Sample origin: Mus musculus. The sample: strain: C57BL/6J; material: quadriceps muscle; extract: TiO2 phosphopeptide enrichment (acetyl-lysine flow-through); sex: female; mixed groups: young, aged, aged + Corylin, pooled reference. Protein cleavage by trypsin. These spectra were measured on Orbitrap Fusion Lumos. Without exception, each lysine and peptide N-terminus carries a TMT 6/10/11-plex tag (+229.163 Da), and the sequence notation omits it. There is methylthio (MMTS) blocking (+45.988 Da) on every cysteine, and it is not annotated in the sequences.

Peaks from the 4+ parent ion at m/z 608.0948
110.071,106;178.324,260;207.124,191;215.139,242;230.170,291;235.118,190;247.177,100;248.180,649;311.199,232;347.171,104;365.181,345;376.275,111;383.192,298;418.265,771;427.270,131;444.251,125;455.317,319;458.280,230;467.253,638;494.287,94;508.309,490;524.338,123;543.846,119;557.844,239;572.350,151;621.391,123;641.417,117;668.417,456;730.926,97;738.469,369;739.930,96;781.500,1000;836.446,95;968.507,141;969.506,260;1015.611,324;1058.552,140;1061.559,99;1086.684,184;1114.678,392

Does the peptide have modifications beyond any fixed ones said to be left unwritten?
Yes, namely phosphorylation on S16.

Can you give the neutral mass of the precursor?
That works out to 2428.350 Da: (m/z − 1.00728) × 4.

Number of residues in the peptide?
Peptide length = 18 residues.

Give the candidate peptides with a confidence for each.
EVPLLPHVPPTSPPKS(+79.97)PV
Posterior probability: 99%

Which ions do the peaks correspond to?
immonium H (110.071), int PH-CO (207.124), y2 (215.139), cleaved tag (230.170), int PH (235.118), int PPTS (383.192), y6-H3PO4++ (418.265), int PK (455.317), b2 (458.280), y6++ (467.253), b7++ (508.309), b8++ (557.844), y4-H3PO4 (641.417), b4 (668.417), y5-H3PO4 (738.469), b12-H2O++ (739.930), b5 (781.500), y5 (836.446), b7 (1015.611), a8 (1086.684), b8 (1114.678)